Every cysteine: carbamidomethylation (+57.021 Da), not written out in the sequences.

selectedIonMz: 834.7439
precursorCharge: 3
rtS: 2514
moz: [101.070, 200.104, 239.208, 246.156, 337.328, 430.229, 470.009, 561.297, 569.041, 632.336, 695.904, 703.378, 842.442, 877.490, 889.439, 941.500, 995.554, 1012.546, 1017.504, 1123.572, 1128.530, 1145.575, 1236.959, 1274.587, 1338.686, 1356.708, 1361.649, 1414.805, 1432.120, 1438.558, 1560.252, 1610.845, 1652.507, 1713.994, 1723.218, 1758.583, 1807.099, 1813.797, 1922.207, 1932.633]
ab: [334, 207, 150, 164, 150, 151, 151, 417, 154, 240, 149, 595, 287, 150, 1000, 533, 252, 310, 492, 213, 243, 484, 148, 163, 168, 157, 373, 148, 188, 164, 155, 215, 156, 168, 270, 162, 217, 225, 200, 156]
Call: QNSKLEAAVAQSEQQGEAALSDAR picked at isotope +1, 85%
Molecular formula: C101H169N33O41 | Monoisotopic mass: 2500.2154 Da | Explained intensity: 61% | Neutral mass: 2501.210 Da (M+1 peak) | Residues the ladder does not order: Q1-A8, G16-E17, L20-D22, A23-R24
Peak labels:
101.070	a1
200.104	int(AQ)
246.156	y2
561.297	y5
632.336	y6
703.378	y7
842.442	b8
889.439	y9
941.500	b9
1012.546	b10
1017.504	y10
1123.572	b11-NH3
1128.530	b22++
1145.575	y11
1274.587	y12
1338.686	b13-H2O
1361.649	y13

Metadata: Sample origin: Homo sapiens. Fragment ions were generated by HCD.